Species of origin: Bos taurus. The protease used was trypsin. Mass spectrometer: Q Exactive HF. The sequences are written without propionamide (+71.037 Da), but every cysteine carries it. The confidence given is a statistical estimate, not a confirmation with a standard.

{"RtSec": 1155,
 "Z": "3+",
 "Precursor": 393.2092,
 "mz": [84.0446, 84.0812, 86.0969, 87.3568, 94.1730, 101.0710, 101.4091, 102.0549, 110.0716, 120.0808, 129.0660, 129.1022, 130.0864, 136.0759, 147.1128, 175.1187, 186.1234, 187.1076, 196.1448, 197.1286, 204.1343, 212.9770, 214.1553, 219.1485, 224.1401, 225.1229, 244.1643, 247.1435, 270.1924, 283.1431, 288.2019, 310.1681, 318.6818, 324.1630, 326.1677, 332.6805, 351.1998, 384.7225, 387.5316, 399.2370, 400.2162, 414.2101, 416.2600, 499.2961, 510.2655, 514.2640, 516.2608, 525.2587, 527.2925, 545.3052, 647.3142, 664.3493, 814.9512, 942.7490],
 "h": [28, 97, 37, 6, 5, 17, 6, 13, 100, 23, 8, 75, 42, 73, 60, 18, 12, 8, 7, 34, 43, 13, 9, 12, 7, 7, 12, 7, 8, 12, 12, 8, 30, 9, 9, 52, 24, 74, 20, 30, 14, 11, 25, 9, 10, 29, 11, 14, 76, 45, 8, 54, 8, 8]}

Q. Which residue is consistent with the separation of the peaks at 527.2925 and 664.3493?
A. The two peaks differ by 137.0568; this matches histidine (H), residue mass 137.0589.

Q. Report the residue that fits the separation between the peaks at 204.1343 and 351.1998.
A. For a gap of 147.0655, the match is phenylalanine (F), with residue mass 147.0684.

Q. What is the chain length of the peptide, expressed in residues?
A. Its length is 9 residues.

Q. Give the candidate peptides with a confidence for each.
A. RIEQHYFGK (prob. 99%)

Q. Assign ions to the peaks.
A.
110.0716 → immonium H
84.0812 → immonium K-NH3
527.2925 → b(4)+
129.1022 → y(1)-H2O+
136.0759 → immonium Y
147.1128 → y(1)+
664.3493 → b(5)+
332.6805 → b(5)++
204.1343 → y(2)+
130.0864 → y(1)-NH3+
86.0969 → immonium L/I
399.2370 → b(3)+
514.2640 → y(4)+
84.0446 → immonium E-H2O
351.1998 → y(3)+
120.0808 → immonium F
387.5316 → parent-NH3+++
101.0710 → immonium Q
102.0549 → immonium E
186.1234 → y(2)-H2O+
414.2101 → b(6)++
516.2608 → b(8)++
510.2655 → b(4)-NH3+
326.1677 → y(5)++
499.2961 → a(4)+
324.1630 → b(5)-NH3++
647.3142 → b(5)-NH3+
270.1924 → b(2)+
187.1076 → y(2)-NH3+

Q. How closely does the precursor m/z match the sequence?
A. With a calculated m/z of 393.2086, the error comes to +1.5 ppm.

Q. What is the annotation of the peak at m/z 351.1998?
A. The signal at m/z 351.1998 is annotated y(3)+: the last 3 residues (FGK), charge 1+.

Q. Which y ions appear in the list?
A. y1, y2, y3, y4 and y5.

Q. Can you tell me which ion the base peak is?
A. m/z 110.0716, ion immonium H, the immonium ion of histidine.